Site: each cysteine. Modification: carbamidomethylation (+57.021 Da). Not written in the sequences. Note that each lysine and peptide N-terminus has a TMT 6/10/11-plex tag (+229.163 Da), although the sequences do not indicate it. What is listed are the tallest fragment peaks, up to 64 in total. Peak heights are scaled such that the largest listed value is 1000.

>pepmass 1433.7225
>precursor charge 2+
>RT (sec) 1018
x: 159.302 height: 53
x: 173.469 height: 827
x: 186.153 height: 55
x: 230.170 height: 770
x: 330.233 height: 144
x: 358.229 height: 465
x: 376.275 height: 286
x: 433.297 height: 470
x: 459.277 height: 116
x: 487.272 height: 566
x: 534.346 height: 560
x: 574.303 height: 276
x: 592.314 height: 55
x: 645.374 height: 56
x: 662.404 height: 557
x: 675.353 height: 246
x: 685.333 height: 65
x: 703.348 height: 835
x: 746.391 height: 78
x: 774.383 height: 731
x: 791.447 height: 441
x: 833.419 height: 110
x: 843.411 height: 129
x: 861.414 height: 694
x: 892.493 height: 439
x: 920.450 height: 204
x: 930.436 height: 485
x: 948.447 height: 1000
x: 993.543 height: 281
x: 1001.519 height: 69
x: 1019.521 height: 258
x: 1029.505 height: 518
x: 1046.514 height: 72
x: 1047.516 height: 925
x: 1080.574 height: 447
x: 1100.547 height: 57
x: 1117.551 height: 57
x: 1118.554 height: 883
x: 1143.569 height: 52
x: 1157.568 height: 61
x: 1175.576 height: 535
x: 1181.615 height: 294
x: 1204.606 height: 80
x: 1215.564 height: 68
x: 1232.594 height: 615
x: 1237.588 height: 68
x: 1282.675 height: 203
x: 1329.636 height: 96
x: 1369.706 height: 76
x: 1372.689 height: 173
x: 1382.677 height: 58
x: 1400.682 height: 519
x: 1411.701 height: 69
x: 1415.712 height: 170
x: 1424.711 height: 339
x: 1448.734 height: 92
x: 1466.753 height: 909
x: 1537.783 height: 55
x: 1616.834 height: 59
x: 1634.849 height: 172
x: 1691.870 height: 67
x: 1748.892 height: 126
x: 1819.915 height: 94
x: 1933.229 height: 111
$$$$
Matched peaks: 376.275 y1 +K | 433.297 y2 +G | 534.346 y3 +T | 662.404 y4 +Q | 791.447 y5 +E | 892.493 y6 +T | 993.543 y7 +T | 1080.574 y8 +S | 1181.615 y9 +T | 1282.675 y10 +T | 1369.706 y11 +S | 1466.753 y12 +P | 1537.783 y13 +A | 1634.849 y14 +P | 1691.870 y15 +G | 1748.892 y16 +G | 1819.915 y17 +A | 358.229 b1 +Q | 487.272 b2 +E | 574.303 b3 +S | 703.348 b4 +E | 774.383 b5 +A | 861.414 b6 +S | 948.447 b7 +S | 1047.516 b8 +V | 1118.554 b9 +A | 1175.576 b10 +G | 1232.594 b11 +G | 1400.682 b13 +PA | 645.374 y4-17 | 1448.734 y12-18 | 1616.834 y14-18 | 685.333 b4-18 | 843.411 b6-18 | 930.436 b7-18 | 1029.505 b8-18 | 1100.547 b9-18 | 1157.568 b10-18 | 1215.564 b11-17 | 1382.677 b13-18 | 330.233 a1 | 459.277 a2 | 675.353 a4 | 746.391 a5 | 833.419 a6 | 920.450 a7 | 1019.521 a8 | 1204.606 a11 | 1372.689 a13 | 1424.711 parent-18^2 | 230.170 tag ion
Ranked matches:
1) QESEASSVAGGPAPSTTSTTEQTGK (confidence 99%)
Mods: only the fixed ones | Chemical formula: C112[13C]8H198N30[15N]2O48 | Calculated monoisotopic mass: 2865.4245 Da | Precursor error: +2.1 ppm | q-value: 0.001 | Precursor neutral mass: 2865.430 Da | Residues whose order the peaks leave open: none

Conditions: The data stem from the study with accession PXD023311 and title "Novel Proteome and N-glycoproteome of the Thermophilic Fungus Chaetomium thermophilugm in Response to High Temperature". The material is from Thermochaetoides thermophila. Sample details: strain: CGMCC 3.17990; material: mycelium; medium: CCM medium; time: 3 days growth; temperature: 30, 50 and 55 °C mixed in one TMT set; fraction: 2. Protease: trypsin. The instrument was Q Exactive Plus, and the fragmentation method was HCD.